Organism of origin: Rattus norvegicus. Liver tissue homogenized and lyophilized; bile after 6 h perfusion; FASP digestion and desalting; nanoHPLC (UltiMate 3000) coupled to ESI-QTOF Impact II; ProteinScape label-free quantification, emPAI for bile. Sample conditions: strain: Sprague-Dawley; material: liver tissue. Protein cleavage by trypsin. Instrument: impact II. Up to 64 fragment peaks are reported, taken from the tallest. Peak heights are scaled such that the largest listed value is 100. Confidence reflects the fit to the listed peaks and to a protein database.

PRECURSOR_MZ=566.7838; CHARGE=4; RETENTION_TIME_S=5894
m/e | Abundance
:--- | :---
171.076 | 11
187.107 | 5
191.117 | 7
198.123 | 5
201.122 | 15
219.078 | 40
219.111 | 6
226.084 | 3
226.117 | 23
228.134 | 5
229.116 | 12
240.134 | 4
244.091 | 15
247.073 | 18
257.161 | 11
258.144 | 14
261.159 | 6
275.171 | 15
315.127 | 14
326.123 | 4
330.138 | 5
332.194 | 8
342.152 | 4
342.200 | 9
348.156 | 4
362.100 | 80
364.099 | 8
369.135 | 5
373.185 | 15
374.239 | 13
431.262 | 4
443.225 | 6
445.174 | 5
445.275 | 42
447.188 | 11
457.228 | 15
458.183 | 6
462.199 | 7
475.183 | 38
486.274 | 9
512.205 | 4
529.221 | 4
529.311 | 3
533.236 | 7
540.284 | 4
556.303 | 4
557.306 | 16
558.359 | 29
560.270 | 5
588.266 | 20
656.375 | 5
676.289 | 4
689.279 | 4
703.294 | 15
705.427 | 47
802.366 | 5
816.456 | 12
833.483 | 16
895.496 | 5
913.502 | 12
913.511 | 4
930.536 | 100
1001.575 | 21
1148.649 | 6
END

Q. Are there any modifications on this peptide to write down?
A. No, none.

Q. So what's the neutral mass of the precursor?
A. 2263.106 Da, from (m/z − 1.00728) × 4.

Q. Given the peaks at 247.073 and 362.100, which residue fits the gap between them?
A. The peaks are 115.027 apart, matching aspartate (D) with residue mass 115.027.

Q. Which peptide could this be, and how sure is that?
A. DMDLIDVNEAFAPQFLAVQK (0.99)

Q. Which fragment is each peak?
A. 191.117 internal AF-CO | 198.123 internal PQ-CO | 201.122 internal DL-CO | 219.078 a2+ | 219.111 internal AF | 226.117 internal PQ | 228.134 internal VQ | 229.116 internal DL | 244.091 internal NE | 247.073 b2+ | 257.161 y2-H2O+ | 258.144 y2-NH3+ | 261.159 internal FL | 275.171 y2+ | 315.127 internal NEA | 332.194 internal FLA | 342.200 internal DLI | 348.156 internal EAF | 362.100 b3+ | 373.185 internal PQF | 374.239 y3+ | 431.262 internal FLAV | 445.275 y4+ | 447.188 a4+ | 457.228 internal DLID | 458.183 internal DVNE | 462.199 internal NEAF | 475.183 b4+ | 557.306 internal PQFLA | 558.359 y5+ | 560.270 a5+ | 588.266 b5+ | 656.375 internal PQFLAV | 703.294 b6+ | 705.427 y6+ | 802.366 b7+ | 816.456 y7-NH3+ | 833.483 y7+ | 913.511 y8-NH3+ | 930.536 y8+ | 1001.575 y9+ | 1148.649 y10+